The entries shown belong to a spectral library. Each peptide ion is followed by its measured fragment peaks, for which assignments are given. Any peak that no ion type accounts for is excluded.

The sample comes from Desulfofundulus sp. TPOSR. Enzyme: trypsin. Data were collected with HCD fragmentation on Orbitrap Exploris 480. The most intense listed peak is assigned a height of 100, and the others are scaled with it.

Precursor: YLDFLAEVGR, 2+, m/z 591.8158
1) 120.081,16 immonium F
2) 136.076,100 immonium Y
3) 175.120,25 y1
4) 201.124,40 LD-CO internal
5) 229.119,41 LD internal
6) 249.161,71 a2
7) 277.156,16 b2
8) 331.211,13 y3
9) 392.181,28 b3
10) 460.254,17 y4
11) 531.291,58 y5
12) 644.375,44 y6
13) 791.444,43 y7
14) 906.470,100 y8
15) 1019.555,13 y9
Est. probability: 0.99